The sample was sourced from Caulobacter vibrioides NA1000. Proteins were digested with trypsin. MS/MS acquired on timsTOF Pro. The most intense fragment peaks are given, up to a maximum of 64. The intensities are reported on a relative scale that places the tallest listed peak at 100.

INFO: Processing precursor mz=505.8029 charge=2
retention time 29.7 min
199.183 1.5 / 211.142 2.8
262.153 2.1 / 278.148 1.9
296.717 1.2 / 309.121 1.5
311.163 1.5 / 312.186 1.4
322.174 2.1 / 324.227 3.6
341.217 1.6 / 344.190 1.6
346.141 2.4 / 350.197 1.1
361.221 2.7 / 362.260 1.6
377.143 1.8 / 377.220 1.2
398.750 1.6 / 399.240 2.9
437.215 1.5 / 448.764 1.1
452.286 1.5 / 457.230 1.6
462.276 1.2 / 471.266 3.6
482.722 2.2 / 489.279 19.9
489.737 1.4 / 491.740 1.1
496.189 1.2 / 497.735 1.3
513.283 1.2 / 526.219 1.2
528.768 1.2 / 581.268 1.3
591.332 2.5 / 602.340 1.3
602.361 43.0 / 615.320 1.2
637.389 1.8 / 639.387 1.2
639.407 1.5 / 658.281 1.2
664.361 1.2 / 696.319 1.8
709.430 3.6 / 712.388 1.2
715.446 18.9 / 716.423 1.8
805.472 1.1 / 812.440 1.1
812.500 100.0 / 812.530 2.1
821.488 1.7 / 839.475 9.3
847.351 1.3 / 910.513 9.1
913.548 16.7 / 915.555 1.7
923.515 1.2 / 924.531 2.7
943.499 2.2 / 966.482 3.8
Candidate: PTPLIQVSR
Confidence: 99%
Competing matches: none
PTMs: none; Chemical formula: C45H79N13O13; Monoisotopic mass: 1009.5920 Da; Matched intensity: 70%; Backbone bonds with an ion: 7 of 8; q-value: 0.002; Measured neutral mass: 1009.591 Da; Cleavage: one end was not made by the enzyme
Peak assignments:
199.183 1.5 "?" / 211.142 2.8 "PL internal"
262.153 2.1 "y2" / 278.148 1.9 "b3-H2O"
296.717 1.2 "?" / 309.121 1.5 "?"
311.163 1.5 "?" / 312.186 1.4 "?"
322.174 2.1 "?" / 324.227 3.6 "PLI internal"
341.217 1.6 "IQV internal" / 344.190 1.6 "y3-NH3"
346.141 2.4 "?" / 350.197 1.1 "?"
361.221 2.7 "y3" / 362.260 1.6 "?"
377.143 1.8 "?" / 377.220 1.2 "?"
398.750 1.6 "?" / 399.240 2.9 "?"
437.215 1.5 "?" / 448.764 1.1 "y8-NH3++"
452.286 1.5 "PLIQ internal" / 457.230 1.6 "?"
462.276 1.2 "?" / 471.266 3.6 "y4-H2O"
482.722 2.2 "?" / 489.279 19.9 "y4"
489.737 1.4 "?" / 491.740 1.1 "?"
496.189 1.2 "?" / 497.735 1.3 "?"
513.283 1.2 "?" / 526.219 1.2 "?"
528.768 1.2 "?" / 581.268 1.3 "?"
591.332 2.5 "?" / 602.340 1.3 "?"
602.361 43.0 "y5" / 615.320 1.2 "?"
637.389 1.8 "?" / 639.387 1.2 "?"
639.407 1.5 "?" / 658.281 1.2 "?"
664.361 1.2 "?" / 696.319 1.8 "?"
709.430 3.6 "?" / 712.388 1.2 "?"
715.446 18.9 "y6" / 716.423 1.8 "?"
805.472 1.1 "?" / 812.440 1.1 "?"
812.500 100.0 "y7" / 812.530 2.1 "?"
821.488 1.7 "?" / 839.475 9.3 "?"
847.351 1.3 "?" / 910.513 9.1 "?"
913.548 16.7 "y8" / 915.555 1.7 "?"
923.515 1.2 "?" / 924.531 2.7 "?"
943.499 2.2 "?" / 966.482 3.8 "?"